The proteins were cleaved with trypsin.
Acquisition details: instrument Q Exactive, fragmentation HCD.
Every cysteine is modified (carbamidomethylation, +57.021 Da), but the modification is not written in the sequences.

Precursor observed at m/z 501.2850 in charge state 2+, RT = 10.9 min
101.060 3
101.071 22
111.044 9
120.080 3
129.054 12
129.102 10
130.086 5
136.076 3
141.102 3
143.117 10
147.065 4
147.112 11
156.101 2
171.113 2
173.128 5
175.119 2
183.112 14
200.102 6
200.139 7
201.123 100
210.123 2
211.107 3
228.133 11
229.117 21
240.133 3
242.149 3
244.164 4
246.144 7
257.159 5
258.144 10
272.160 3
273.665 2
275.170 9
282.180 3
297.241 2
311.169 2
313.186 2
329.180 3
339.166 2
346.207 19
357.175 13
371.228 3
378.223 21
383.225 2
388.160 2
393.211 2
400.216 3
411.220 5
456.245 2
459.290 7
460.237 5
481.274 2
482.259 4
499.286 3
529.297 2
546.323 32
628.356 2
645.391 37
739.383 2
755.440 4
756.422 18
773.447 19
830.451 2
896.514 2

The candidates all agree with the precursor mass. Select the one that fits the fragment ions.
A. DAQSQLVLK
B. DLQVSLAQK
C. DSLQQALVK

Result: B, DLQVSLAQK. A count of matched b and y ions gives 1 for A, 11 for B and 1 for C.

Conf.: 99%
Peaks accounted for: y1 (147.112), y2 (275.170), y3 (346.207), y4 (459.290), y5 (546.323), y5^2 (273.665), y6 (645.391), y7 (773.447), b2 (229.117), b3 (357.175), b4 (456.245), y1-18 (129.102), y1-17 (130.086), y2-18 (257.159), y2-17 (258.144), y5-17 (529.297), y7-18 (755.440), y7-17 (756.422), y7-18^2 (378.223), b2-18 (211.107), b3-18 (339.166), a2 (201.123), a3 (329.180), int(AQ) (200.102), int(QV-28) (200.139), int(QV) (228.133), int(LQ) (242.149), int(SLA) (272.160), int(LAQ) (313.186), int(VSLA) (371.228), int(SLAQ) (400.216), Imm-Q (101.071)